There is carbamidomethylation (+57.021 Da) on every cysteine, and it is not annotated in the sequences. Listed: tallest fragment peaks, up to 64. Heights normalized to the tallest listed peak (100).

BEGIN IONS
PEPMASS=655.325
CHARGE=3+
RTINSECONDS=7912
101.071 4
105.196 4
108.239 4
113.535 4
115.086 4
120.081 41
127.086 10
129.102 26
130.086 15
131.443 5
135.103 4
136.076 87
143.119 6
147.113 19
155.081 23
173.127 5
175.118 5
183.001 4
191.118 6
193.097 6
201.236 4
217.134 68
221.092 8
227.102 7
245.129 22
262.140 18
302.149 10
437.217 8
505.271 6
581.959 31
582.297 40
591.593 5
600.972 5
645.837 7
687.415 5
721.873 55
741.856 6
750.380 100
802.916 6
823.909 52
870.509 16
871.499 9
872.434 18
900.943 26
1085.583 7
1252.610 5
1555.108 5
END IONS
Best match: YGPFGPEMTNPLREIDK
Confidence: high
Alternative assignments: none
Modifications: none
Molecular formula: C88H134N22O27S
Theoretical neutral mass: 1962.9509 Da
Matched intensity: 86%
Backbone bonds with an ion: 9 of 16
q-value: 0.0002
Neutral mass: 1962.953 Da
Order not shown by the fragments: P6-M8, T9-N10, P11-I15
Peak identities: y1+ (147.113) | y2+ (262.140) | y7+ (870.509) | y9+ (1085.583) | y12++ (721.873) | y13++ (750.380) | y14++ (823.909) | y15++ (872.434) | y15+++ (581.959) | y16++ (900.943) | y16+++ (600.972) | b2+ (221.092) | y1-H2O+ (129.102) | y1-NH3+ (130.086) | y13-NH3++ (741.856) | a2+ (193.097) | GP-CO internal (127.086) | GP internal (155.081) | PF-CO internal (217.134) | PE internal (227.102) | PF internal (245.129) | GPF internal (302.149) | immonium F (120.081) | immonium Y (136.076) | y15+++ iso1 (582.297)

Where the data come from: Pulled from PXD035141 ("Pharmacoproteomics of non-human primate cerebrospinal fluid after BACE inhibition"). Sample organism: Macaca mulatta. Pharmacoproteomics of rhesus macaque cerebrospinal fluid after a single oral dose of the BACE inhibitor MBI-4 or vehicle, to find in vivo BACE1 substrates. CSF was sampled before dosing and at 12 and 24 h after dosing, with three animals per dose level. CSF (50 µL) digested with LysC and trypsin by FASP, desalted on C18 STAGE tips. 1 µg peptides on EASY-nLC 1000, 50 cm C18 column, 270 min gradient, Q Exactive, top 10 fragmentation, label-free quantification. Conditions of this sample: material: cerebrospinal fluid. The digest was prepared with trypsin. The instrument was Q Exactive, and the fragmentation method was HCD.